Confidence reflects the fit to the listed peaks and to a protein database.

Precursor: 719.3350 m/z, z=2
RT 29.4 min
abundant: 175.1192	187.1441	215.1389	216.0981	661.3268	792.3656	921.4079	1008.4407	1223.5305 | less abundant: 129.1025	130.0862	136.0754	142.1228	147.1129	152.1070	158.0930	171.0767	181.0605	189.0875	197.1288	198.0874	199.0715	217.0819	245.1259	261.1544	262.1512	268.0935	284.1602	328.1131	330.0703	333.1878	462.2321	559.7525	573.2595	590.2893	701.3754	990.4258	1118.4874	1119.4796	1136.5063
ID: LTSQSEMAQEASR - 0.99
PTMs: none
Formula: C56H96N18O24S
Explained intensity: 83%
Backbone bonds with an ion: 11 of 12
Measured neutral mass: 1436.655 Da
Residues the ladder does not order: L1-T2
Ion assignments: y9 at 1008.4407 | y7 at 792.3656 | y6 at 661.3268 | y11 at 1223.5305 | y8 at 921.4079 | a2 at 187.1441 | b2 at 215.1389 | internal-SQ at 216.0981 | y1 at 175.1192 | y5 at 590.2893 | y3 at 333.1878 | y4 at 462.2321 | b2-18 at 197.1288 | y10-17 at 1119.4796 | y2 at 262.1512 | internal-SE-18 at 199.0715 | b3-18 at 284.1602 | y10 at 1136.5063 | internal-SE at 217.0819 | internal-TS-18 at 171.0767 | internal-TS at 189.0875 | internal-SQ-18 at 198.0874 | y5-17 at 573.2595 | y10-18^2+ at 559.7525 | y9-18 at 990.4258 | y1-17 at 158.0930 | y2-17 at 245.1259 | y10-18 at 1118.4874

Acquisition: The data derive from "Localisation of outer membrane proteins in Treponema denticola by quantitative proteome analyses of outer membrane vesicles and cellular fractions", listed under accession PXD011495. Sample from Treponema denticola ATCC 35405. SDS-PAGE for 6 min, in-gel trypsin digestion, Orbitrap (Q Exactive) LC-MS/MS, label-free quantification with MaxQuant. Recorded for this sample: strain: ATCC 35405. Proteolytic enzyme: trypsin. Measured on Q Exactive.